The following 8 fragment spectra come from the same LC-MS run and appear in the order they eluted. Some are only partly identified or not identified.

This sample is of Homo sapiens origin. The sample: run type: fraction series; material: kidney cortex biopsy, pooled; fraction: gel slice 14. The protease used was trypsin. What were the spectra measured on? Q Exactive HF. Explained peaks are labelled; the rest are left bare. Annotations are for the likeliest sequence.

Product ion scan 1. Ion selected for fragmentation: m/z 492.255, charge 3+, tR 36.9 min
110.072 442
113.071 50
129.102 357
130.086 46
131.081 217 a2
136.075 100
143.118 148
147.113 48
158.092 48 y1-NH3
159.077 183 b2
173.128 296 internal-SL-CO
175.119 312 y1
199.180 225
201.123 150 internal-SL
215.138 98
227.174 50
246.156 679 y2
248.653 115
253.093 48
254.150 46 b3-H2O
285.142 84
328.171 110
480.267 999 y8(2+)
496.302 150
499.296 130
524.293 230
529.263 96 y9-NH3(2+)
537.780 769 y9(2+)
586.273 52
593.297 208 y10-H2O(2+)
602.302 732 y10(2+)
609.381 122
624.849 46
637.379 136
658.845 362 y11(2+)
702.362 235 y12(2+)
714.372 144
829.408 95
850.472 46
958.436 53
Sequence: ASLEN[+0.9840]SLREVEAR - confident

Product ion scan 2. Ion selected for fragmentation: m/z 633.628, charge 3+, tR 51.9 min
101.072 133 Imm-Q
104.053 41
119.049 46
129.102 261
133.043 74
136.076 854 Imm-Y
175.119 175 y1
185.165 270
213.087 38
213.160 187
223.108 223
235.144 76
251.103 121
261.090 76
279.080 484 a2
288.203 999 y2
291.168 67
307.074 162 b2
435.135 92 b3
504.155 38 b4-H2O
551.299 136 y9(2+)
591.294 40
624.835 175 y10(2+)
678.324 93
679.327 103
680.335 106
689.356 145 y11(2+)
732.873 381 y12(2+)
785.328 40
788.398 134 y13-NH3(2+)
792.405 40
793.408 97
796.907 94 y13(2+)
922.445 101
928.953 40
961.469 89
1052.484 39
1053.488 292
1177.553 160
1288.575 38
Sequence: C[+39.9949]YQSEFGRDLEKDIR - likely

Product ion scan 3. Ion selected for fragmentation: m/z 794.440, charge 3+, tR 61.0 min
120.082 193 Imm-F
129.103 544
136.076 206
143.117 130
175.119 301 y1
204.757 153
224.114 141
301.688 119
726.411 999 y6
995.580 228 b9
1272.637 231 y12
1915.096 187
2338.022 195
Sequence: KQLAENLVVIGGTSMLPGFLHR picked at isotope +1 - possible; KQLAEN[+0.9840]LVVIGGTSMLPGFLHR - unlikely
The extra dalton could be deamidation or an isotope peak.

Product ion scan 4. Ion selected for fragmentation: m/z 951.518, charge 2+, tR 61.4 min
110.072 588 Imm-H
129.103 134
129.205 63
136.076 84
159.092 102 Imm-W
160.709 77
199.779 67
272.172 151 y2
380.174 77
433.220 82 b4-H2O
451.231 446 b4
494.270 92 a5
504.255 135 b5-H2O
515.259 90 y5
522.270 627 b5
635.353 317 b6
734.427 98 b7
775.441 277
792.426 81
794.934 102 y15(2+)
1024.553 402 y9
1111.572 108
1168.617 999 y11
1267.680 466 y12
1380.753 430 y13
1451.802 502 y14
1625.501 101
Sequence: [+42.0106]-ASLHALVGSPIIWGGEPR - probable

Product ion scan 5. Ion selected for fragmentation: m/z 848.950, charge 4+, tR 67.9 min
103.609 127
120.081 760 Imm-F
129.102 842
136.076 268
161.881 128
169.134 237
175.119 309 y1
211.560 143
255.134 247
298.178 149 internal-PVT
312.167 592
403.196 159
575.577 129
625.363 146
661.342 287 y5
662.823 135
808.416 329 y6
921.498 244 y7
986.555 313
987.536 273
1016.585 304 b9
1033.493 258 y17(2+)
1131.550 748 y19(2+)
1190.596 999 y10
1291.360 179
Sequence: LTKPTLFTNIPVTC[+57.0215]EEKDLPGDLFNQLMR picked at isotope +2 - probable

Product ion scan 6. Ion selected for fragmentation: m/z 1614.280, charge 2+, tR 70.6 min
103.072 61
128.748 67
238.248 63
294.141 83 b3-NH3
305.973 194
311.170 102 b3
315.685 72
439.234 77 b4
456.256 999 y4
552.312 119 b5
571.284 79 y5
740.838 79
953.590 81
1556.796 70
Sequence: NPVQISQEQLLALETALYC[+57.0215]THMDDPSPR picked at isotope +1 - possible

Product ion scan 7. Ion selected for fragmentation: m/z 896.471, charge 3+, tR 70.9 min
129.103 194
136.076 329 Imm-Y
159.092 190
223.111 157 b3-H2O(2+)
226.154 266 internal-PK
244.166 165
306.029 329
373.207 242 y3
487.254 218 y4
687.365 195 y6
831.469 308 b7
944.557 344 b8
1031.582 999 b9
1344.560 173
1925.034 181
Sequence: [+42.0106]-RYTIAALLSPYSYSTTAVVTNPKE - unlikely

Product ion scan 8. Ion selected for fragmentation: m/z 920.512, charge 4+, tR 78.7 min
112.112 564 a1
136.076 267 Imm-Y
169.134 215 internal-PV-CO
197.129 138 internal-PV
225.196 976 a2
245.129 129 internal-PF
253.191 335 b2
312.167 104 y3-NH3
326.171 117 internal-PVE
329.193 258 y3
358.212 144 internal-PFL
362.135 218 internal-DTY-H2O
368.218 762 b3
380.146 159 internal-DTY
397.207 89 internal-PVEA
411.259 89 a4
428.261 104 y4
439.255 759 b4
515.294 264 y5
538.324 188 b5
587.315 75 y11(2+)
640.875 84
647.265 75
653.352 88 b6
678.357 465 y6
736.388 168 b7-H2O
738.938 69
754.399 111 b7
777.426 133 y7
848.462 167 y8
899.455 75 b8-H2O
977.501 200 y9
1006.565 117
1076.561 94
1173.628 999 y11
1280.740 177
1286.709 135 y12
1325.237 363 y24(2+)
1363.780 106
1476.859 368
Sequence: [+26.0157]-LLDAVDTYIPVPARDLEKPFLLPVEAVYSVPGR - probable